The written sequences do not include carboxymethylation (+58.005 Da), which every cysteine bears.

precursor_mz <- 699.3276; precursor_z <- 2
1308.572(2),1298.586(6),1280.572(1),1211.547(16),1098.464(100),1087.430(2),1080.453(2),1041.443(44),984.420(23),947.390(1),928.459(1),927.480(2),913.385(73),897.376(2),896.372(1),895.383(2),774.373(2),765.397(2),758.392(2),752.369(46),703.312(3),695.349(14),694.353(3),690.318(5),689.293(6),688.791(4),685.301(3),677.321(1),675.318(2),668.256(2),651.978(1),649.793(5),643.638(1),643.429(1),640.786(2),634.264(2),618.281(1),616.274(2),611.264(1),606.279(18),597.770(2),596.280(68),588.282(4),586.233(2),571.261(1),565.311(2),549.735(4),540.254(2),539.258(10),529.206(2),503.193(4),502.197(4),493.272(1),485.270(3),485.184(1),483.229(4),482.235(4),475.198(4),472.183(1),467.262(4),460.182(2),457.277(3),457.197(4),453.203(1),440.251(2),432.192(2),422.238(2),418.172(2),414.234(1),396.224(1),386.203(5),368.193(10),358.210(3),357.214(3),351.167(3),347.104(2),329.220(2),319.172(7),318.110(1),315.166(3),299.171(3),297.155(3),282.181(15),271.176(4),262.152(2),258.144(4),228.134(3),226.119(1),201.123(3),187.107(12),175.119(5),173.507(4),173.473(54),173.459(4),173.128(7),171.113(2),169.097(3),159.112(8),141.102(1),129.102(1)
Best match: VSLGGACGVGGYGSR
Probability: 0.99
Molecular formula: C57H92N18O21S
Mass error: +0.1 ppm
Matched intensity: 75%
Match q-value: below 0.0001
Measured neutral mass: 1396.641 Da
Assigned peaks:
| m/z | ion |
|---|---|
| 159.112 | a2 |
| 169.097 | b2-H2O |
| 171.113 | internal-LG |
| 173.128 | internal-SL-CO |
| 175.119 | y1 |
| 187.107 | b2 |
| 201.123 | internal-SL |
| 228.134 | internal-LGG |
| 258.144 | internal-SLG |
| 262.152 | y2 |
| 282.181 | b3-H2O |
| 299.171 | internal-LGGA |
| 315.166 | internal-SLGG |
| 318.110 | internal-CGV |
| 319.172 | y3 |
| 329.220 | a4 |
| 347.104 | internal-GGAC |
| 357.214 | b4 |
| 396.224 | b5-H2O |
| 414.234 | b5 |
| 457.197 | y9++ |
| 457.277 | a6 |
| 467.262 | b6-H2O |
| 482.235 | y4 |
| 485.270 | b6 |
| 539.258 | y5 |
| 549.735 | y12++ |
| 596.280 | y6 |
| 597.770 | y13-NH3++ |
| 606.279 | y13++ |
| 640.786 | y14-H2O++ |
| 649.793 | y14++ |
| 675.318 | a8 |
| 685.301 | b8-H2O |
| 690.318 | precursor-H2O++ |
| 695.349 | y7 |
| 703.312 | b8 |
| 752.369 | y8 |
| 913.385 | y9 |
| 984.420 | y10 |
| 1041.443 | y11 |
| 1080.453 | y12-H2O |
| 1098.464 | y12 |
| 1211.547 | y13 |
| 1280.572 | y14-H2O |
| 1298.586 | y14 |

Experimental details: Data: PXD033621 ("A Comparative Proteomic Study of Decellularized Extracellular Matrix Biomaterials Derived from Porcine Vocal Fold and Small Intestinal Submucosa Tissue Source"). The sample was sourced from Sus scrofa. Sample conditions: material: vocal fold; treatment: native (not decellularized). Proteolysis was carried out with trypsin. Tandem mass spectra were obtained on Orbitrap Fusion.